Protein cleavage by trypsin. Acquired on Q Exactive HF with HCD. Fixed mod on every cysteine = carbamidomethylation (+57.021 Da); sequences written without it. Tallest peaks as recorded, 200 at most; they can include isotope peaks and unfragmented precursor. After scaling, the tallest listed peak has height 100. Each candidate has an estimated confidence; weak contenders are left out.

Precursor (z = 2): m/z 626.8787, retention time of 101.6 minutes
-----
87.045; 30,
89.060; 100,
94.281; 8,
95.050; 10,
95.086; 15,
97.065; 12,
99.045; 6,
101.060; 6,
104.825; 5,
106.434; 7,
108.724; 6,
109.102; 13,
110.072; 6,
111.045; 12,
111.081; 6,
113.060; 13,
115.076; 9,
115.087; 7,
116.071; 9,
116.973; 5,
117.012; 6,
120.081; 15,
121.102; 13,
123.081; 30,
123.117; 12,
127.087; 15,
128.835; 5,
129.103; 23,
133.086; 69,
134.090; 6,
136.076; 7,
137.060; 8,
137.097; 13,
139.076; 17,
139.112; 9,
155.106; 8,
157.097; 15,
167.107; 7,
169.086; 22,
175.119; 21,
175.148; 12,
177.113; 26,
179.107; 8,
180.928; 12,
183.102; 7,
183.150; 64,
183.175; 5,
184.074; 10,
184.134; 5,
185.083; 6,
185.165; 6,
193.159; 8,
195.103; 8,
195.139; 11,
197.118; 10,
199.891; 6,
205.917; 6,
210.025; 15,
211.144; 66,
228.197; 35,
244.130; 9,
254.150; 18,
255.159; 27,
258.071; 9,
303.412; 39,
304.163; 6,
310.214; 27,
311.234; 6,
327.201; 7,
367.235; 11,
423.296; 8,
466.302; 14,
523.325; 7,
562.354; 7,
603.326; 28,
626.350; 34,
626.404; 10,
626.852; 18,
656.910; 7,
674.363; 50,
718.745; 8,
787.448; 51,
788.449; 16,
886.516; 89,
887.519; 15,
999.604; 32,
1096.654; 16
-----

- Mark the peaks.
  * 886.52 = y(7)
* 787.45 = y(6)
* 674.36 = y(5)
* 999.60 = y(8)
* 603.33 = y(4)
* 310.21 = int. PIV
* 129.10 = a(1)
* 175.12 = y(1)
* 254.15 = b(2)
* 1096.65 = y(9)
* 788.45 = y(6) isotope
* 887.52 = y(7) isotope
* 157.10 = b(1)
* 466.30 = b(4)
* 367.24 = b(3)
* 423.30 = int. PIVL
* 304.16 = y(2)

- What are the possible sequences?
  1. [+43.0058]-LPIVLAWLER (90%)

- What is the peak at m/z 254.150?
  The signal at m/z 254.150 corresponds to b(2), namely the first 2 residues (LP), charge 1+.

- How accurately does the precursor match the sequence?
  Theory gives m/z 626.8742; the error is then +7.1 ppm.